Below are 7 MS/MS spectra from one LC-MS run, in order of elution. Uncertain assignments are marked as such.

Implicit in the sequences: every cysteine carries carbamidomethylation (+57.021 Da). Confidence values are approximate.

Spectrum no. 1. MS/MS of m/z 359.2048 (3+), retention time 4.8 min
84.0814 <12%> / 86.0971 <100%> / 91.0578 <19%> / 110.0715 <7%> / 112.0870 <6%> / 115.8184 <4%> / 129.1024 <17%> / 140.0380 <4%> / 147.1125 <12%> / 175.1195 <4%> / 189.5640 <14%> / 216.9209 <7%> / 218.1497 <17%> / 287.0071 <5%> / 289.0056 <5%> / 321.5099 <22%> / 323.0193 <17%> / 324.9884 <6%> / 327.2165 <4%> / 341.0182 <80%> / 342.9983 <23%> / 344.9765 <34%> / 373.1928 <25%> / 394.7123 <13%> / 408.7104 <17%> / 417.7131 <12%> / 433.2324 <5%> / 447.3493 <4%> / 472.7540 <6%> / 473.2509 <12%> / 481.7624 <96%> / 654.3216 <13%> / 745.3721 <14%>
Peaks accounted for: nothing assigned
Candidates: no reliable match

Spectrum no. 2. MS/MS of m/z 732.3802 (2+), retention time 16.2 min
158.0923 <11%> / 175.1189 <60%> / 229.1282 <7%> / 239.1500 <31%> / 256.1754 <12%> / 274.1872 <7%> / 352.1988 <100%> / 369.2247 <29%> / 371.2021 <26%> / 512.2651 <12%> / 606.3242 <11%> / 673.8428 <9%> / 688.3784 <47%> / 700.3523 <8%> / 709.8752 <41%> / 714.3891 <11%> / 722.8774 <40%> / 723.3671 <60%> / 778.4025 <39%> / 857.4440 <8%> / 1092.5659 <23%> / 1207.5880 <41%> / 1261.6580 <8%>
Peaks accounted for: nothing assigned
Candidates: not identified
Some peaks fit a peptide that may have been co-isolated: VRDNSITATTASAR/2 at m/z 731.88, with y1+ 175.1189, b2+ 256.1754, b3+ 371.2021, y6+ 606.3242, y8+ 778.4025, b8+ 857.4440, y11+ 1092.5659, y12+ 1207.5880

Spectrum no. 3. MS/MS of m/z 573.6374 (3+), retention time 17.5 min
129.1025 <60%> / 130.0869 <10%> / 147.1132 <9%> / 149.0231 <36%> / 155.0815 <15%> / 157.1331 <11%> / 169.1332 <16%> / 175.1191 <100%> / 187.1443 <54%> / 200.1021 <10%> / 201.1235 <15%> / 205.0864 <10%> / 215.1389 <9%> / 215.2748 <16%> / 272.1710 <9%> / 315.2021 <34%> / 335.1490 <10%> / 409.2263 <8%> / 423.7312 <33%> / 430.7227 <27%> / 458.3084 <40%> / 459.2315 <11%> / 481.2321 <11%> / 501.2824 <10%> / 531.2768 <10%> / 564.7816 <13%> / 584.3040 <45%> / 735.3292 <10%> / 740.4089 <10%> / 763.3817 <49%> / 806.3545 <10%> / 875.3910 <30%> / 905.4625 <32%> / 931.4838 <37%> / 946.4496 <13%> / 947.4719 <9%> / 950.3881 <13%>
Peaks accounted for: nothing assigned
Candidates: no reliable match

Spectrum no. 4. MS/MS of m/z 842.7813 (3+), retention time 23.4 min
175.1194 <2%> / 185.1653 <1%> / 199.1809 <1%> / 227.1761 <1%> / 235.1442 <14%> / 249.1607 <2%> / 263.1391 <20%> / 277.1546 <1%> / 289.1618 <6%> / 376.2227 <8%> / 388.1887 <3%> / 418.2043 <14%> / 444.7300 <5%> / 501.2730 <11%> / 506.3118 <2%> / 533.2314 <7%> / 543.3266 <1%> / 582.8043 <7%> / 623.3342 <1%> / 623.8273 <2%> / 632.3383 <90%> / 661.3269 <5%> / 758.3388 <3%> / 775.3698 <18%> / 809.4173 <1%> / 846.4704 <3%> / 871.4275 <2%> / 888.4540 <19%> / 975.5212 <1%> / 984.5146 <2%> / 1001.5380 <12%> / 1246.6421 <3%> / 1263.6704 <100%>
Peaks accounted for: nothing assigned
Candidates: none found

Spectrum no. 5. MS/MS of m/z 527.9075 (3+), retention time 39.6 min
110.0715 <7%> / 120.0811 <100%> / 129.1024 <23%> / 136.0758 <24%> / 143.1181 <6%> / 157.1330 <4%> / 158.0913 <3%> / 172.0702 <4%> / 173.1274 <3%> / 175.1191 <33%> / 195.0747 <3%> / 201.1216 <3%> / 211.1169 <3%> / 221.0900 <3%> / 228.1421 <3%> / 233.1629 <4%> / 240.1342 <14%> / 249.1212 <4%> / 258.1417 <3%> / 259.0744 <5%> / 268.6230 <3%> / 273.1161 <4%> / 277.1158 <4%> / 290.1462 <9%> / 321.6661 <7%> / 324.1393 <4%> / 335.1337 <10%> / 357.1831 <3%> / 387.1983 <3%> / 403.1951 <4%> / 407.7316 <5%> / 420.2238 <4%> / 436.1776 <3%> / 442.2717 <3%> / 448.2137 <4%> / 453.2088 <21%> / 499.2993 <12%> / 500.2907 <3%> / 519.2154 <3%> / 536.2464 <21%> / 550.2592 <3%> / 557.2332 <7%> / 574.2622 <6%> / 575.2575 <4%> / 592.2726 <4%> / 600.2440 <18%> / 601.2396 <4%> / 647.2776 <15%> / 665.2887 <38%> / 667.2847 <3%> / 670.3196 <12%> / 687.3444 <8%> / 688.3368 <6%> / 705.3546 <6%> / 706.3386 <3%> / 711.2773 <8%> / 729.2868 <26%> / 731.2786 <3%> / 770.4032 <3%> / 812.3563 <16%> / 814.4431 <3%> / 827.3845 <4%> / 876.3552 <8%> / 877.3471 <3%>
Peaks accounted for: nothing assigned
Candidates: no confident match

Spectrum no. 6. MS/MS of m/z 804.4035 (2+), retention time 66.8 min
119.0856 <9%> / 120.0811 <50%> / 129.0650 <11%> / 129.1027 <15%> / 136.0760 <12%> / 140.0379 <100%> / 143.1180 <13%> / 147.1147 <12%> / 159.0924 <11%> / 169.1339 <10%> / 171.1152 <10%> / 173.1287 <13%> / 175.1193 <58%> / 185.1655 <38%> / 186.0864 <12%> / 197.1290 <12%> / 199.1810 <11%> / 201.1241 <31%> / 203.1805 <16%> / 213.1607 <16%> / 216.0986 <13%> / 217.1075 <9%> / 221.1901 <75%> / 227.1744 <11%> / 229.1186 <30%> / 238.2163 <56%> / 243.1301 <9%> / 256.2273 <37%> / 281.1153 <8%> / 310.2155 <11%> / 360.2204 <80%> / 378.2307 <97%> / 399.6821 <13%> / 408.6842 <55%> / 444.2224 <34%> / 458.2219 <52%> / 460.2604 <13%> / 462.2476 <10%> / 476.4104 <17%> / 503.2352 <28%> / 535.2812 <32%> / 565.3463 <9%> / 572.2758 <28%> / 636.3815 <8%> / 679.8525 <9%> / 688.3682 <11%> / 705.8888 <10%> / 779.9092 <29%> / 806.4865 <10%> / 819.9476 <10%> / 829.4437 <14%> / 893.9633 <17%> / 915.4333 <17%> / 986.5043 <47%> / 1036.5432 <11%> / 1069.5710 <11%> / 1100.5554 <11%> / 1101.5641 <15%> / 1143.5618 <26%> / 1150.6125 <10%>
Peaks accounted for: nothing assigned
Candidates: not identified

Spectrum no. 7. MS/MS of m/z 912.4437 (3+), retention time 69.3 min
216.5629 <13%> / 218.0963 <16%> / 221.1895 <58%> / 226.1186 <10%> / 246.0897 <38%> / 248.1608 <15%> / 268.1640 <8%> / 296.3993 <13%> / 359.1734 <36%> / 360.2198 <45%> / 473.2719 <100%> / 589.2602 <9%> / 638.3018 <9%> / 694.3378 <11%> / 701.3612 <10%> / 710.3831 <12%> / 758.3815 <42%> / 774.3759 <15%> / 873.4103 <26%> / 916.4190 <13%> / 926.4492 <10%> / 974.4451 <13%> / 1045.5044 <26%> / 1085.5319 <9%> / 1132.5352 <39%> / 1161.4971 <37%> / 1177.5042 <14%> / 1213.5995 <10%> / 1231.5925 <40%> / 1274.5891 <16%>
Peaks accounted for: nothing assigned
Candidates: no peptide assigned

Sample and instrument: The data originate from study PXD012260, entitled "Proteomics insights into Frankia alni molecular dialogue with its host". Species: Frankia alni ACN14a. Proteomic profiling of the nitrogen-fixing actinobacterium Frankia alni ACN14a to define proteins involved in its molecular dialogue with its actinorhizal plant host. Experimental condition: strain: ACN14a. The proteins were cleaved with trypsin. Spectrometer: Q Exactive.